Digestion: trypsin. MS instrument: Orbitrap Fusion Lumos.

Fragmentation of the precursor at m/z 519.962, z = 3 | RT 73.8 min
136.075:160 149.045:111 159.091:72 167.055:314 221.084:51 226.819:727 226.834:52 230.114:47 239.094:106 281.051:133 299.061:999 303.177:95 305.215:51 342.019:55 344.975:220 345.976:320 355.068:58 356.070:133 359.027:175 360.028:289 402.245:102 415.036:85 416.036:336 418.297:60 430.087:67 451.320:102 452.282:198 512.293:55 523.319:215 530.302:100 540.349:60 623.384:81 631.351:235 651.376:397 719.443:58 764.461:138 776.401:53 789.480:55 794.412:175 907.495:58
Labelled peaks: y3 +AGR at 303.177 | y4 +V at 402.245 | y5 +Q at 530.302 | y6 +T at 631.351 | y7 +Y at 794.412 | y8 +L at 907.495 | b1 +[TMTpro]-F at 452.282 | b2 +A at 523.319 | b3 +Q at 651.376 | b4 +L at 764.461 | y7-18 at 776.401 | a3 at 623.384 | immonium Y at 136.075 | intact tag at 305.215
Putative peptide: [TMTpro]-FAQLYTQVAGR (prob. 0.99)
PTMs: a TMTpro tag on the N-terminus | Elemental formula: C65[13C]7H113N17[15N]2O19 | Calculated mass: 1556.8636 Da | Share of listed intensity explained: 30% | Cleavages seen: 8 of 10 | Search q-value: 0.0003 | Precursor neutral mass: 1556.864 Da | Stretches of unproven order: A9-R11